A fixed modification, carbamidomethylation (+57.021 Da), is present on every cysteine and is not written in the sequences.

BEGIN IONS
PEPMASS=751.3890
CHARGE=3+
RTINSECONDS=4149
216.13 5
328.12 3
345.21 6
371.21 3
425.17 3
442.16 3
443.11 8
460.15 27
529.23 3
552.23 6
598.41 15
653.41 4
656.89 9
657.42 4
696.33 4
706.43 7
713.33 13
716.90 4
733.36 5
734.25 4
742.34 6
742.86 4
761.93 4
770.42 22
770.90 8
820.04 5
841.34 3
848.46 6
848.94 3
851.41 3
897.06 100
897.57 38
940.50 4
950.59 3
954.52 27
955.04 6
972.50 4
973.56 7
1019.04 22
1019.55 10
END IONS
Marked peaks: y3 +PVR (371.21), y6 +PGK (653.41), y12++ (656.89), y13++ +V (706.43), y14++ +Q (770.42), y15++ +V (820.04), y16++ +G (848.46), y17++ +P (897.06), y17+++ (598.41), y18++ +D (954.52), y19++ +E (1019.04), b2 +TN (216.13), b3 +E (345.21), b4 +D (460.15), b7 +PGV (713.33), b8 +Q (841.34), b9 +V (940.50), b3-NH3 (328.12), b4-H2O (442.16), b4-NH3 (443.11), b7-NH3 (696.33), a5 (529.23)
Sequence: TNEDPGVQVPTVAYQPGKPVR (confidence 0.99)
Modified residues: none; Elemental formula: C99H158N28O32; Calculated monoisotopic mass: 2251.1597 Da; Mass error: -6.4 ppm; Intensity explained: 71%; Bond coverage: 10 of 20; Protein: WW domain-containing protein (AB1Y20_004479, A0AB34IZC7); Organism: Prymnesium parvum

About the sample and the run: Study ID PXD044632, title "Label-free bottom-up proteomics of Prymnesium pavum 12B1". The biological source of the sample is Prymnesium parvum. Conditions of this sample: strain: 12B1; material: lyophilized cell pellet; extract: tryptic peptides (urea/SDS lysate). The proteins underwent trypsin digestion. These are CID spectra acquired on Orbitrap Fusion. Fragment tolerance: 0.5 m/z.